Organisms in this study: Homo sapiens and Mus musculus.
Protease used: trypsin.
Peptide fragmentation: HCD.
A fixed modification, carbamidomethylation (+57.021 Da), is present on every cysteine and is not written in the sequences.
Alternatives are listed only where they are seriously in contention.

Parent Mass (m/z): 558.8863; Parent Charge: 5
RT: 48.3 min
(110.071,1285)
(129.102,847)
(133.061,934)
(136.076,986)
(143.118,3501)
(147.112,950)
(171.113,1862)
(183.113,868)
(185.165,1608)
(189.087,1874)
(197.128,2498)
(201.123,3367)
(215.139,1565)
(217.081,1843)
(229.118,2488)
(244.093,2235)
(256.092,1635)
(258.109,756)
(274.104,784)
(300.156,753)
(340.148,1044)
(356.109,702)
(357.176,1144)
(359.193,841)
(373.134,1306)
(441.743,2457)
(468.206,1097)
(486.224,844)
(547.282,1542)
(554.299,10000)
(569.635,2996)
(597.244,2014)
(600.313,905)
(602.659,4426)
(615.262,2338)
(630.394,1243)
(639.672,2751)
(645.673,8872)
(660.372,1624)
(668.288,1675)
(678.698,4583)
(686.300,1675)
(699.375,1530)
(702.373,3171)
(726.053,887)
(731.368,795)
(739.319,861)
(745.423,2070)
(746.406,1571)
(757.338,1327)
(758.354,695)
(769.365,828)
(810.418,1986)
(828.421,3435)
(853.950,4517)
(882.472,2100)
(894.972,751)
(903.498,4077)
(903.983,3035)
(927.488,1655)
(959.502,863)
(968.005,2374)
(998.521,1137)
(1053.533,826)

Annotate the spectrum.
110.07 immonium H, 129.10 y1-H2O, 143.12 int. AV-CO, 147.11 y1, 171.11 int. AV, 201.12 int. ID-CO, 215.14 a2, 229.12 int. ID, 244.09 int. DQ, 258.11 int. QE, 300.16 int. AVE, 340.15 b3-H2O, 357.18 int. IDQ, 373.13 int. DQE, 441.74 y7 2+, 468.21 b4-H2O, 486.22 b4, 554.30 y9 2+, 569.64 y14 3+, 602.66 y15 3+, 615.26 b5, 630.39 y5, 645.67 y16 3+, 668.29 b6-H2O, 678.70 y17 3+, 686.30 b6, 702.37 y18 3+, 726.05 y19 3+, 739.32 b7-H2O, 745.42 y6, 746.41 y12 2+, 757.34 b7, 853.95 y14 2+, 882.47 y7, 894.97 y15-NH3 2+, 959.50 y16-NH3 2+, 968.01 y16 2+

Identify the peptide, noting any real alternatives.
EIDQEAAVEVSQLRDPQHDLDRVK
Probability: 0.99